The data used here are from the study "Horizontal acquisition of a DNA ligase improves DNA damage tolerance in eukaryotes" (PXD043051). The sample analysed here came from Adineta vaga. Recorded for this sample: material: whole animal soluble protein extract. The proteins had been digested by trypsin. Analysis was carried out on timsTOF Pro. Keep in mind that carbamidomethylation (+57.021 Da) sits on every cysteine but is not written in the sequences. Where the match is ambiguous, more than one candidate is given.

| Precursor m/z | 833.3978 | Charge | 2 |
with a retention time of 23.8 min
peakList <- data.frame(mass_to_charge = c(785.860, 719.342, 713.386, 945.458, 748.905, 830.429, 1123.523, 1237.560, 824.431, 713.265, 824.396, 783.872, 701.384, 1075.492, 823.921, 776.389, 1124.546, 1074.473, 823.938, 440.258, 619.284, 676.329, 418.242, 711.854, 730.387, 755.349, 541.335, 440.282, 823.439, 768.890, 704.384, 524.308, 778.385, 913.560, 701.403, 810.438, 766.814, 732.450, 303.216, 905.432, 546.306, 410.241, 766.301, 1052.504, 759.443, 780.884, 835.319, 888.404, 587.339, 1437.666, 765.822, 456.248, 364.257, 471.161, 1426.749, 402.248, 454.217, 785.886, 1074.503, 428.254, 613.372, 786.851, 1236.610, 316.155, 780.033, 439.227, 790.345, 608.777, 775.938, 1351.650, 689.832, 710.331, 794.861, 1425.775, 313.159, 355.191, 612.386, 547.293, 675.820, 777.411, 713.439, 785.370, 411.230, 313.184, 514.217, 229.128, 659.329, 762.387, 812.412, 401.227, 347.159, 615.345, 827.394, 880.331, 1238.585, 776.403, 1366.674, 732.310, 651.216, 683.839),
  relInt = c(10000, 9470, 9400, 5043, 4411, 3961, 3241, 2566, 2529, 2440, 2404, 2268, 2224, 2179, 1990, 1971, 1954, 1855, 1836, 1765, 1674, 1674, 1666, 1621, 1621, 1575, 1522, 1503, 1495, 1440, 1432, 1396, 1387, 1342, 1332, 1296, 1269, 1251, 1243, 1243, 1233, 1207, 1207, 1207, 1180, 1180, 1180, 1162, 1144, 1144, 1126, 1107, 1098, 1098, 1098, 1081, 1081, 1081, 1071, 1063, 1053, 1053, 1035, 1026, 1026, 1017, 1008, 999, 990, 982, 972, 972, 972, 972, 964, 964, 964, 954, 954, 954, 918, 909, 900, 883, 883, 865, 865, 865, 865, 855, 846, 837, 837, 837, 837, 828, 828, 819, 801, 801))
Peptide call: VESLYEDENFKHR
Certainty: secure, 99%
Runners-up: none found
Molecular formula: C73H108N20O25
Theoretical neutral mass: 1664.7794 Da
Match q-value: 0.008
Neutral mass: 1664.781 Da
Annotated peaks: 316.155 (b3), 411.230 (b4-H2O), 587.339 (y4), 619.284 (y9++), 675.820 (y10++), 701.384 (y5), 710.331 (y11-H2O++), 719.342 (y11++), 783.872 (y12++), 812.412 (y6-H2O), 824.396 (parent-H2O++), 830.429 (y6), 945.458 (y7), 1074.503 (y8), 1237.560 (y9), 1437.666 (y11)